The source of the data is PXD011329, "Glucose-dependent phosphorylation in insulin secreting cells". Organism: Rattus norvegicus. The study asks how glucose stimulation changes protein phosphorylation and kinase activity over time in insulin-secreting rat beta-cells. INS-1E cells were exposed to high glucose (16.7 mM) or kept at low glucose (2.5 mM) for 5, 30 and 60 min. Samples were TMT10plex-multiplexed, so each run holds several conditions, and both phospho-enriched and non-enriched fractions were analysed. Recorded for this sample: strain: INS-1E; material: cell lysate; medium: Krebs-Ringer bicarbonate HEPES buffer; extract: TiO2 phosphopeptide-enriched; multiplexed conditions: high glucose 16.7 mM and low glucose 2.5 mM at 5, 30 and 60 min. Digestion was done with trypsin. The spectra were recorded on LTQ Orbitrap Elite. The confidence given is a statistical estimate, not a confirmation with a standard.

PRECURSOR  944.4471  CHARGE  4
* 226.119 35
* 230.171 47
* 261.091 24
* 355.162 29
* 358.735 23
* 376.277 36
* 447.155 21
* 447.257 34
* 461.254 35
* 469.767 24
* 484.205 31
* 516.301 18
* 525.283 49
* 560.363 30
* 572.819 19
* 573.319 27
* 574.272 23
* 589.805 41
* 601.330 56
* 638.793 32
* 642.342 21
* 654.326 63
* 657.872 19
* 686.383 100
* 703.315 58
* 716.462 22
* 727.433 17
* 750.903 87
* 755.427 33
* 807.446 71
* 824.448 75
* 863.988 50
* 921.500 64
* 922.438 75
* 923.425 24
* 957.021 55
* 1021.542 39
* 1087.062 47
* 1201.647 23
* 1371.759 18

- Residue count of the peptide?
  It has 30 residues.

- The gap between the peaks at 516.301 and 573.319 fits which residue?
  It works out to 57.018, which fits glycine (G) (residue mass 57.021).

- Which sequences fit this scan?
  {"[TMT6plex]-ASQGS[Phospho]LS[Phospho]PQEEVMEADLLEGLGANQDRPSK[TMT6plex]": "99%"}

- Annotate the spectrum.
  226.119 (int(PQ)), 230.171 (tag ion), 261.091 (int(ME)), 355.162 (int(PQE)), 358.735 (y(4)^2), 376.277 (y(1)), 447.155 (int(MEAD)), 484.205 (int(PQEE)), 516.301 (b(3)), 560.363 (y(3)), 572.819 (y(8)^2), 573.319 (b(4)), 601.330 (y(9)^2), 642.342 (b(5)-H3PO4), 657.872 (y(10)^2), 686.383 (y(11)^2), 716.462 (y(4)), 750.903 (y(12)^2), 755.427 (b(6)-H3PO4), 807.446 (y(13)^2), 863.988 (y(14)^2), 921.500 (y(15)^2), 957.021 (y(16)^2), 1021.542 (y(17)^2), 1087.062 (y(18)^2), 1201.647 (y(9)), 1371.759 (y(11))

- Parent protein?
  TP53-binding protein 1 (Tp53bp1, F1M842), residues 1112 to 1141; the same sequence is also encoded elsewhere (other genes: 1).

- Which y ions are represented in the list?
  y1, y3, y4, y8, y9, y10, y11, y12, y13, y14, y15, y16, y17 and y18.

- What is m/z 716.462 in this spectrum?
  Assignment for m/z 716.462: y(4), i.e. the last 4 residues (RPSK), charge 1+.

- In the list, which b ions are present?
  b3 and b4.